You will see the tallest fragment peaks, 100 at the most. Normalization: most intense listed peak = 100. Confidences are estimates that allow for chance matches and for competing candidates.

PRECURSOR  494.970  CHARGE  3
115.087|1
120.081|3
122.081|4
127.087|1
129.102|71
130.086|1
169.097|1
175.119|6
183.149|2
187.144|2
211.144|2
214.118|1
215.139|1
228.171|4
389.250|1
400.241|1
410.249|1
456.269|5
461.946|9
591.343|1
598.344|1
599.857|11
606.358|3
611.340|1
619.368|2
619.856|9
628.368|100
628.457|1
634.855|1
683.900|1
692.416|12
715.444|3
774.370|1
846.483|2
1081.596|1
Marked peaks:
| m/z | ion |
|---|---|
| 175.119 | y1 |
| 187.144 | TL-CO internal |
| 211.144 | b2-NH3 |
| 215.139 | TL internal |
| 228.171 | b2 |
| 389.250 | y3 |
| 400.241 | y10^3+ |
| 410.249 | GPVR internal |
| 461.946 | y12^3+ |
| 591.343 | y10-NH3^2+ |
| 599.857 | y10^2+ |
| 619.368 | y11-H2O^2+ |
| 619.856 | y11-NH3^2+ |
| 628.368 | y11^2+ |
| 683.900 | y12-NH3^2+ |
| 692.416 | y12^2+ |
| 715.444 | y6 |
| 846.483 | y7 |
First choice: VKGPVRMPTKTLR [confident]
PTMs: none
Calculated monoisotopic mass: 1481.8864 Da
Source protein: Small ribosomal subunit protein uS10 (RPS20, P60866)
Taxon: Homo sapiens
Observed mass: 1481.888 Da
Stretches of unproven order: P4-R6, P8-K10, T11-L12

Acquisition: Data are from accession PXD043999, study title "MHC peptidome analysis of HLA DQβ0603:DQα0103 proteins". Species of origin: Homo sapiens. Experimental condition: material: EBV-transformed B cell line, HLA-DQ peptidome. No protease was added before measurement. Instrument and fragmentation method: Q Exactive, HCD.